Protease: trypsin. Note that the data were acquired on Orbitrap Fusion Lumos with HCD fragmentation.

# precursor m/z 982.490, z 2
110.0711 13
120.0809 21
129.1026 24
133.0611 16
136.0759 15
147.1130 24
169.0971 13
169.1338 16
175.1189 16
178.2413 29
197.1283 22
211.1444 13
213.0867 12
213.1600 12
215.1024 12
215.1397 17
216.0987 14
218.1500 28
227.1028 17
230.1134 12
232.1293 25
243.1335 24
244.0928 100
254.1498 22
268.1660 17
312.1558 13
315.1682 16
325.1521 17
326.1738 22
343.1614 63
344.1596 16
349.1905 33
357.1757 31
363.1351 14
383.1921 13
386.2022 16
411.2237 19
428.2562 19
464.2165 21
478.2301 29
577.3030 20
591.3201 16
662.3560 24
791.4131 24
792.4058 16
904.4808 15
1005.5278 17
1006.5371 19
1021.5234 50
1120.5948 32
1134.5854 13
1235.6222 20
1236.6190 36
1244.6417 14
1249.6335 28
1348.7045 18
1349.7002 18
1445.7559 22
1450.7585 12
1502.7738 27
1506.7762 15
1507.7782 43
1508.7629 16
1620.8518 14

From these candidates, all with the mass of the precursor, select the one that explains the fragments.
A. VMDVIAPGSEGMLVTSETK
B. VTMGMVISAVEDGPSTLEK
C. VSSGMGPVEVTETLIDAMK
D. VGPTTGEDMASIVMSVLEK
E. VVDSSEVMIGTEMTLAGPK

C: VSSGMGPVEVTETLIDAMK. Matched fragment ions of the b and y series: 1 for A, 1 for B, 10 for C, 3 for D and 1 for E.

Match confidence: 99%
Interpreted peaks:
  147.1130 y1 +K
  349.1905 y3 +AM
  464.2165 y4 +D
  577.3030 y5 +I
  1021.5234 y9
  1120.5948 y10 +V
  1249.6335 y11 +E
  1348.7045 y12 +V
  1445.7559 y13 +P
  1502.7738 y14 +G
  129.1026 y1-18
  169.0971 b2-18
  254.1498 internal-GPV
  326.1738 internal-PVE
  363.1351 internal-SSGM
  383.1921 internal-GPVE
  1349.7002 y12 isotope